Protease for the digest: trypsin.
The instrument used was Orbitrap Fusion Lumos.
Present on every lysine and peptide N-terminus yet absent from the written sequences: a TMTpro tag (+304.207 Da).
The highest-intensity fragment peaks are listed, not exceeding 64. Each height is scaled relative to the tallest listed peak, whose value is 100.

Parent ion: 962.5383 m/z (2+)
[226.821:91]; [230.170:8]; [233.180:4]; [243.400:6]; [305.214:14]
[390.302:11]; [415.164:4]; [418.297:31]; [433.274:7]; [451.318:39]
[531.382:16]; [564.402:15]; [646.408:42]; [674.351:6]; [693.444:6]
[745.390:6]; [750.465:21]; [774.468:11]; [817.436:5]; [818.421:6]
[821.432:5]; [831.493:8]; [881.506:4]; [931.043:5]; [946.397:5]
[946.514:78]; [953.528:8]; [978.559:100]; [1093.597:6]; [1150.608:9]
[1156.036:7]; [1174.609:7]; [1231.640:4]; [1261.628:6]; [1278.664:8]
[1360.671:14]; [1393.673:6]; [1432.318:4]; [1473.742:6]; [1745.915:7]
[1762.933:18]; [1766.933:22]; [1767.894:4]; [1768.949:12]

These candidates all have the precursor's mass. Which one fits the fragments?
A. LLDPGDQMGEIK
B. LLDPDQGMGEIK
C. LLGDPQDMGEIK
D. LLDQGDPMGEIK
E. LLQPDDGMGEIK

Best fit: D

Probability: 0.99
Matched peaks: 451.318 is y1, 564.402 is y2, 693.444 is y3, 750.465 is y4, 881.506 is y5, 978.559 is y6, 1150.608 is y8, 1278.664 is y9, 418.297 is b1, 531.382 is b2, 646.408 is b3, 774.468 is b4, 831.493 is b5, 946.514 is b6, 1174.609 is b8, 1360.671 is b10, 1473.742 is b11, 1261.628 is y9-NH3, 390.302 is a1, 953.528 is precursor-H2O++, 415.164 is int. PMGE, 305.214 is whole tag